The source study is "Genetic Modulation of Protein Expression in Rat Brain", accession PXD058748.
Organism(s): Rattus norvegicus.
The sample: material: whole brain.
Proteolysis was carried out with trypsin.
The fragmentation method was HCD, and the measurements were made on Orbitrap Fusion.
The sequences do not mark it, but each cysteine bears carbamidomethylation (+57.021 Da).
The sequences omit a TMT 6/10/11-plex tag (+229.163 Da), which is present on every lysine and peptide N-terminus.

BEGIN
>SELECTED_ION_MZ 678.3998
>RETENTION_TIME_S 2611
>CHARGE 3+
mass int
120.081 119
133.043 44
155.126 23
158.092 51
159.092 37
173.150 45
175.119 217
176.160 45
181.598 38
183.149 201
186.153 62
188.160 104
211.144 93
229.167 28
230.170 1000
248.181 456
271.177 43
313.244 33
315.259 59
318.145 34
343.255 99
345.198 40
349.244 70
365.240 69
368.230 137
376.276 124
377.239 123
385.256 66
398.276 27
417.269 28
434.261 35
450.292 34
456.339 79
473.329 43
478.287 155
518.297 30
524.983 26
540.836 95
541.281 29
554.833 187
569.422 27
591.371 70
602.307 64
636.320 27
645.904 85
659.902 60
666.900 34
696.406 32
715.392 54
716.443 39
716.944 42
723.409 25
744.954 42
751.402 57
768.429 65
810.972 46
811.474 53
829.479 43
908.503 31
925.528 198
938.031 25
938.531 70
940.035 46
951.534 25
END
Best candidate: FTICKPLLGCPIR, very high, 99%
Formula: C87[13C]8H159N21[15N]2O21S2 | Calculated mass: 2032.1731 Da | Precursor error: +2.2 ppm | Taxon: Rattus norvegicus | Order not shown by the fragments: P6-L7, P11-I12
Peak assignments: {"120.081": "Imm-F", "133.043": "Imm-C(cam)", "158.092": "y1-NH3", "175.119": "y1", "230.170": "intact tag", "271.177": "y2-NH3", "349.244": "a1", "368.230": "y3-NH3", "377.239": "b1", "385.256": "y3", "450.292": "a2", "478.287": "b2", "541.281": "int(PLLGC)", "554.833": "b5(2+)", "591.371": "b3", "602.307": "y5", "659.902": "b7(2+)", "715.392": "y6", "716.443": "b8(2+)", "716.944": "b8(2+) isotope", "723.409": "a4", "744.954": "b9(2+)", "751.402": "b4", "908.503": "y8-NH3", "925.528": "y8"}